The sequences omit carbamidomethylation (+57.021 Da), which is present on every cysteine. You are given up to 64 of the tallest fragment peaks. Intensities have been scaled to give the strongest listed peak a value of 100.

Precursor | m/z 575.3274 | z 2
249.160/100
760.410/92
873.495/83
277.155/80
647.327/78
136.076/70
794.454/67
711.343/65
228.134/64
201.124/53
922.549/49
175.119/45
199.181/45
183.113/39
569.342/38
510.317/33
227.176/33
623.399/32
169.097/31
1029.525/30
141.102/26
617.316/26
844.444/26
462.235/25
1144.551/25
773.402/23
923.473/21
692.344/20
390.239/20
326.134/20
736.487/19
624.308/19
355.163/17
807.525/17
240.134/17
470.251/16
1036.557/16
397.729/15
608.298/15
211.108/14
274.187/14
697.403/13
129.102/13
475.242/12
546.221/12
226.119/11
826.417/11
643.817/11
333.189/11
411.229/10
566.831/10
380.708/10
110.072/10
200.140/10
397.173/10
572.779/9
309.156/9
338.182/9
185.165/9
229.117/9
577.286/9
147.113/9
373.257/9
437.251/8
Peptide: LYLLATHYR - 0.99
Modifications: none
Formula: C55H84N14O13
Calculated mass: 1148.6342 Da
Intensity explained: 45%
Residues the ladder does not order: A5-T6
Explained peaks:
249.160/100 a_2
760.410/92 y_6
873.495/83 y_7
277.155/80 b_2
647.327/78 y_5
136.076/70 imm Y
794.454/67 b_7-H2O
711.343/65 n/a
228.134/64 n/a
201.124/53 n/a
922.549/49 n/a
175.119/45 y_1
199.181/45 LL-CO internal
183.113/39 n/a
569.342/38 n/a
510.317/33 n/a
227.176/33 LL internal
623.399/32 n/a
169.097/31 n/a
1029.525/30 n/a
141.102/26 n/a
617.316/26 n/a
844.444/26 n/a
462.235/25 n/a
1144.551/25 n/a
773.402/23 n/a
923.473/21 n/a
692.344/20 n/a
390.239/20 b_3
326.134/20 n/a
736.487/19 n/a
624.308/19 n/a
355.163/17 n/a
807.525/17 n/a
240.134/17 n/a
470.251/16 n/a
1036.557/16 y_8
397.729/15 b_7-H2O 2+
608.298/15 n/a
211.108/14 n/a
274.187/14 n/a
697.403/13 n/a
129.102/13 n/a
475.242/12 y_3
546.221/12 n/a
226.119/11 n/a
826.417/11 n/a
643.817/11 n/a
333.189/11 n/a
411.229/10 n/a
566.831/10 n/a
380.708/10 y_6 2+
110.072/10 imm H
200.140/10 n/a
397.173/10 n/a
572.779/9 n/a
309.156/9 n/a
338.182/9 y_2
185.165/9 n/a
229.117/9 n/a
577.286/9 n/a
147.113/9 n/a
373.257/9 n/a
437.251/8 y_7 2+
Likely also present: GAVIPAADGQAGVFHTGR [z=3] - b_3 228.134, y_3 333.189, y_4 470.251, y_5 617.316, y_7 773.402, y_8 844.444, y_10 1029.525, y_11 1144.551

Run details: The biological source of the sample is Moorella thermoacetica ATCC 39073. Sample details: strain: ATCC 39073. The protease here was trypsin. Spectra were acquired by HCD fragmentation; the instrument was Orbitrap Fusion Lumos.